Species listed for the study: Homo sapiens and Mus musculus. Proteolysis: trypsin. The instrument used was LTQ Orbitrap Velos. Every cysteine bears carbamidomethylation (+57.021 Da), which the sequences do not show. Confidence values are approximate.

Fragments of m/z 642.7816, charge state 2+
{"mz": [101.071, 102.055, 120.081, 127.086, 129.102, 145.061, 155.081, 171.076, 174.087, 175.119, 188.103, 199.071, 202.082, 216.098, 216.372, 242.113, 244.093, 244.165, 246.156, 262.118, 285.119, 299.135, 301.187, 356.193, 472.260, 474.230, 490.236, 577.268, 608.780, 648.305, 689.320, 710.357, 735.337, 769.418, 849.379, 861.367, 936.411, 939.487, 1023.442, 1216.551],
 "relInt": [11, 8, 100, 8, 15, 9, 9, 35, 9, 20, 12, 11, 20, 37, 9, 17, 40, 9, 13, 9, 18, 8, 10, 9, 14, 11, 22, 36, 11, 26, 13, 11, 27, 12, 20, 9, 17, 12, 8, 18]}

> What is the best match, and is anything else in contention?
1) GGFSSNSASGGGGSR (secure)

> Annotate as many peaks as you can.
120.081 -> imm. F; 216.098 -> internal-ASG; 577.268 -> y7; 735.337 -> y9; 648.305 -> y8; 490.236 -> y6; 202.082 -> internal-SGG; 175.119 -> y1; 849.379 -> y10; 936.411 -> y11; 262.118 -> b3; 1023.442 -> y12